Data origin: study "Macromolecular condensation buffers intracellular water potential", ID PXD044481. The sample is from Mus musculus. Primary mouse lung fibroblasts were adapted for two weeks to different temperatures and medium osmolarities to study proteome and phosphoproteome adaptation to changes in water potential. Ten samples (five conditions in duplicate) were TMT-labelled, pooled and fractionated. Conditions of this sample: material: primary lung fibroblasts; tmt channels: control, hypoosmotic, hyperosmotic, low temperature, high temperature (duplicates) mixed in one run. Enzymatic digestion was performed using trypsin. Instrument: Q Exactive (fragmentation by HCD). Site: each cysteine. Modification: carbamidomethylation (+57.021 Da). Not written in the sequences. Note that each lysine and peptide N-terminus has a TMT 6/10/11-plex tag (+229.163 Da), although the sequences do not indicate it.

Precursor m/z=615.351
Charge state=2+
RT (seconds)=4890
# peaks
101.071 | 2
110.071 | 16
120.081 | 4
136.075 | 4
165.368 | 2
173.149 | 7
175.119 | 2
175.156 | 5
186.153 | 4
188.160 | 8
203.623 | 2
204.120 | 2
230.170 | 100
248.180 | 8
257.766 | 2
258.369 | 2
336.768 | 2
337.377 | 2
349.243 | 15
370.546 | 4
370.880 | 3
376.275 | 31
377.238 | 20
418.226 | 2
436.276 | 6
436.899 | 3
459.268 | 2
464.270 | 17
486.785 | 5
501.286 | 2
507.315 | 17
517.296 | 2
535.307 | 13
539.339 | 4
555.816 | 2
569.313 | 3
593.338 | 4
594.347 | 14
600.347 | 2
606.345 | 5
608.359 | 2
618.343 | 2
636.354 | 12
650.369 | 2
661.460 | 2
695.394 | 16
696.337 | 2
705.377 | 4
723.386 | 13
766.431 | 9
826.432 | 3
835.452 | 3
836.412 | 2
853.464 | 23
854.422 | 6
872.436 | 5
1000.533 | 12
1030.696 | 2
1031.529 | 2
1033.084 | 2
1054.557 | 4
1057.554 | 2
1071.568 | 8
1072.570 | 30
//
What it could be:
1) FSATSMK (secure, 99%)
Mods: only the fixed ones
Calculated monoisotopic mass: 1228.6891 Da
Share of listed intensity explained: 66%
Cleavages seen: 6 of 6
Order not fixed by the main ion series: none
Fragment ions: 376.28 = y1 +K | 507.32 = y2 +M | 594.35 = y3 +S | 695.39 = y4 +T | 766.43 = y5 +A | 853.46 = y6 +S | 377.24 = b1 +F | 464.27 = b2 +S | 535.31 = b3 +A | 636.35 = b4 +T | 723.39 = b5 +S | 854.42 = b6 +M | 835.45 = y6-H2O | 418.23 = y6-H2O++ | 517.30 = b3-H2O | 618.34 = b4-H2O | 705.38 = b5-H2O | 836.41 = b6-H2O | 349.24 = a1 | 436.28 = a2 | 608.36 = a4 | 826.43 = a6 | 606.35 = p-H2O++ | 120.08 = Imm-F | 230.17 = intact tag